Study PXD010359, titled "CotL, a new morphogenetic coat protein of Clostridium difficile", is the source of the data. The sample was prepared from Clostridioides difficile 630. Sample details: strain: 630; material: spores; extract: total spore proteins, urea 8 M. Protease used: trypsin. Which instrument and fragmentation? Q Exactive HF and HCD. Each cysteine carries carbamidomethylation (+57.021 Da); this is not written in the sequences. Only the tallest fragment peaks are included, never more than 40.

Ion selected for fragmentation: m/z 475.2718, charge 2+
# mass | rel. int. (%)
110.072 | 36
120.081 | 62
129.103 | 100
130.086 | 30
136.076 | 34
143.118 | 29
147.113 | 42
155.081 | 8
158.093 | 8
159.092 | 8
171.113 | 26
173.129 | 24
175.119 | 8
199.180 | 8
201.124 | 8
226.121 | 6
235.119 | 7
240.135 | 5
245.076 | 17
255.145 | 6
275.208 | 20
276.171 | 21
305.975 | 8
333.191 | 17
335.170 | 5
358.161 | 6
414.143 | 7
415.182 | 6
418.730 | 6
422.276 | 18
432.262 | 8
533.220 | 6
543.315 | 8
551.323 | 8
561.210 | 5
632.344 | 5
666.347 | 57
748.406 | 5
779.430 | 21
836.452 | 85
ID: LGIDEFKK
Estimated confidence: 99%
Other candidates: nothing close
PTMs: none; Molecular formula: C44H72N10O13; Calculated monoisotopic mass: 948.5280 Da; Precursor error: +1.1 ppm; Explained intensity: 69%; Bond coverage: 7 of 7; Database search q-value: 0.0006; Taxon: Clostridioides difficile; Residues whose order the peaks leave open: none
Assigned peaks: [(120.081, "Imm-F"), (129.103, "y1-H2O+"), (130.086, "y1-NH3+"), (143.118, "a2+"), (147.113, "y1+"), (171.113, "b2+"), (245.076, "internal DE"), (275.208, "y2+"), (276.171, "internal FK"), (358.161, "internal IDE"), (415.182, "internal GIDE"), (418.730, "y7++"), (422.276, "y3+"), (551.323, "y4+"), (666.347, "y5+"), (779.430, "y6+"), (836.452, "y7+")]